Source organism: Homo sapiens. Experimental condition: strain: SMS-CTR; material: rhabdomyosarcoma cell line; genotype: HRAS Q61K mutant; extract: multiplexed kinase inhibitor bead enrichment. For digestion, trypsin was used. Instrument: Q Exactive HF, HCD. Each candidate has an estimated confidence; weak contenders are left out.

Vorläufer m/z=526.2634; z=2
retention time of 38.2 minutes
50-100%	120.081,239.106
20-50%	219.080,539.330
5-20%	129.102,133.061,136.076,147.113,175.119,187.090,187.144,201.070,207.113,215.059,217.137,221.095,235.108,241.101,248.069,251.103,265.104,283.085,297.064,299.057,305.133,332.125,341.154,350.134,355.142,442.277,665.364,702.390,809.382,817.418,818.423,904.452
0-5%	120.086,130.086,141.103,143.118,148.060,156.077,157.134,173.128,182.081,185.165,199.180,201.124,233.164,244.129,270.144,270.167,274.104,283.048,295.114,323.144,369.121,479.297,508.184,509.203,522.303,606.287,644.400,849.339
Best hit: FSDYPPLGR
Estimated confidence: 99%
Other possibilities: none close
Theoretical neutral mass: 1050.5134 Da | Error: -1.1 ppm | Share of listed intensity explained: 36%
Peaks accounted for: 120.081: imm F, 539.330: y5, 136.076: imm Y, 702.390: y6, 350.134: b3, 175.119: y1, 207.113: a2, 442.277: y4, 904.452: y8, 818.423: y7 13C, 817.418: y7, 332.125: b3-18, 235.108: b2, 270.167: y5^2+, 522.303: y5-17